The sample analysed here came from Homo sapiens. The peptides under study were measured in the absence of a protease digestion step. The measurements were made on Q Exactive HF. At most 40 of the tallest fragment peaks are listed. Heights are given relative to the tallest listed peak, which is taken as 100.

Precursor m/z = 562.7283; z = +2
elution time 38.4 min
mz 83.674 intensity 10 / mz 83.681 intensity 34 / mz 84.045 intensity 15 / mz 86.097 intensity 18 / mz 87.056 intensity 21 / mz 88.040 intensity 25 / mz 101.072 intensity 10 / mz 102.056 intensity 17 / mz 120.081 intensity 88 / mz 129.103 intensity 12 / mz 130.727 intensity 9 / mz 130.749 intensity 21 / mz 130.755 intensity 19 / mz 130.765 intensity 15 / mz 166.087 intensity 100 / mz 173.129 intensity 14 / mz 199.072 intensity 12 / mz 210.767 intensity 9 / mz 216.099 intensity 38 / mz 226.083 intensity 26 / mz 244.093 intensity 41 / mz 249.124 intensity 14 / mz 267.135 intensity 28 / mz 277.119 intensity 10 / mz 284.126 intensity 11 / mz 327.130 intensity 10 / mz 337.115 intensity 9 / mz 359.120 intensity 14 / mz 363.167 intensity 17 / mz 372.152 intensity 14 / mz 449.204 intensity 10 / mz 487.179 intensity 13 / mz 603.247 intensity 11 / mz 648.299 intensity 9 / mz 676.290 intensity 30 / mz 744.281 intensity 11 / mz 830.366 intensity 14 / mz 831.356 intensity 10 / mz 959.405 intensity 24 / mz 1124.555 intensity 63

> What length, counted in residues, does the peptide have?
It contains 10 residues.

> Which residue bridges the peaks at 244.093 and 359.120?
The match is aspartate (D): gap 115.027, residue mass 115.027.

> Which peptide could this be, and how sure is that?
#1 NEDGAQENTF [99%]

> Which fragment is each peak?
mz,ion
84.05,imm. E-H2O
87.06,a1
88.04,imm. D
101.07,imm. Q
102.06,imm. E
120.08,imm. F
166.09,y1
216.10,a2
226.08,b2-H2O
244.09,b2
249.12,y2-H2O
267.14,y2
359.12,b3
363.17,y3-H2O
372.15,int. QEN
487.18,b5
744.28,b7

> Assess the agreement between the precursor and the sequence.
We calculate m/z 562.7282, so the error is +0.2 ppm.

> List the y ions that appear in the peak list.
y1 and y2.

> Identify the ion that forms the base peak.
The annotation at m/z 166.087 is y1, which stands for the last residue (F), charge 1+.

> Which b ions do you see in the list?
b2, b3, b5 and b7.